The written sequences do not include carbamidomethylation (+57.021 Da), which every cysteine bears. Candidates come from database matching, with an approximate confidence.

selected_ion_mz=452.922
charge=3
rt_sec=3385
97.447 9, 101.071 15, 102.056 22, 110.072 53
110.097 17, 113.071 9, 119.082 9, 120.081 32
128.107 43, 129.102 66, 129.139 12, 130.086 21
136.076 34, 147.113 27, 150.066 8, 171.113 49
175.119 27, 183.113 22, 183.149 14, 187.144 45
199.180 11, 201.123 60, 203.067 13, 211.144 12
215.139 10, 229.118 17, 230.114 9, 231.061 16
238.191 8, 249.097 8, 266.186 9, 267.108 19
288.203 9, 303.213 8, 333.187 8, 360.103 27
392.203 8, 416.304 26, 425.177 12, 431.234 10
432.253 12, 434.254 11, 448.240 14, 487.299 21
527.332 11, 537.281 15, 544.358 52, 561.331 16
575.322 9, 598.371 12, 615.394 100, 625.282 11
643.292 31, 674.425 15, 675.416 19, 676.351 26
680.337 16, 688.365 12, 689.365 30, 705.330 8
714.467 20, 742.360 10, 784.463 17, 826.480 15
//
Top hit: [Acetyl]-LKDDEVAQLRK
Confidence: 90%
From protein: L-lactate dehydrogenase B chain (Ldhb, P16125) | Location: 309-319 | Species: Mus musculus | Measured neutral mass: 1355.744 Da | Order not shown by the fragments: L1-K2, D3-E5
Fragment annotation:
y1 147.113
y2 303.213
y3 416.304
y4 544.358
y5 615.394
y6 714.467
y9++ 537.281
b5 643.292
b6 742.360
y1-H2O 129.102
y1-NH3 130.086
y4-NH3 527.332
y5-NH3 598.371
y7-NH3 826.480
b2-H2O 266.186
b5-H2O 625.282
a1 128.107
DDE internal 360.103
imm Q 101.071
imm E 102.056

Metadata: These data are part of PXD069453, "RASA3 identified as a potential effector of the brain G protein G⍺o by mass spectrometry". The sample material stems from Mus musculus. The sample: material: whole brain lysate immunoprecipitate; treatment: control IgG IP; extract: gel plug in-gel tryptic digest. enzyme=trypsin. Which instrument and fragmentation? Q Exactive Plus and HCD.